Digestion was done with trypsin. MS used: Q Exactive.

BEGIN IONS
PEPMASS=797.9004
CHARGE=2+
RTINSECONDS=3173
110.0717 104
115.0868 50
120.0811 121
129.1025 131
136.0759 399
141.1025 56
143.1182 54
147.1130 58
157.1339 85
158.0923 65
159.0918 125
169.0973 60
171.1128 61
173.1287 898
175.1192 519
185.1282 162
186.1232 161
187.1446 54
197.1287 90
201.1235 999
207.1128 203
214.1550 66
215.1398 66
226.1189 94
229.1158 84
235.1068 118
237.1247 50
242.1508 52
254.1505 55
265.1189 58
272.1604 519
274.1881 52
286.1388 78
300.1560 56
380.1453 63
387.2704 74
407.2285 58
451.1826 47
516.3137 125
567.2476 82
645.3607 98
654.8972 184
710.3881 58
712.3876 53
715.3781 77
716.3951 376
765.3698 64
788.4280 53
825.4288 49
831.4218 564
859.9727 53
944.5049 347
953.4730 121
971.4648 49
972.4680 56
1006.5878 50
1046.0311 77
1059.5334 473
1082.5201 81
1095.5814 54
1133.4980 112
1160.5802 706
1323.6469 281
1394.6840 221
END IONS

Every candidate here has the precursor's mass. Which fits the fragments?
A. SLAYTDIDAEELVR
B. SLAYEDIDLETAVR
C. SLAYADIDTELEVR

Answer: A (SLAYTDIDAEELVR).

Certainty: very high, 99%
Ions assigned:
m/z 175.1192: y1
m/z 274.1881: y2
m/z 387.2704: y3
m/z 516.3137: y4
m/z 645.3607: y5
m/z 716.3951: y6
m/z 831.4218: y7
m/z 944.5049: y8
m/z 1059.5334: y9
m/z 1160.5802: y10
m/z 1323.6469: y11
m/z 1394.6840: y12
m/z 201.1235: b2
m/z 272.1604: b3
m/z 158.0923: y1-17
m/z 254.1505: b3-18
m/z 173.1287: a2
m/z 157.1339: internal LA-28
m/z 185.1282: internal LA
m/z 207.1128: internal AY-28
m/z 235.1068: internal AY
m/z 237.1247: internal YT-28
m/z 265.1189: internal YT
m/z 300.1560: internal IDA
m/z 380.1453: internal YTD
m/z 451.1826: internal AYTD
m/z 136.0759: immonium Y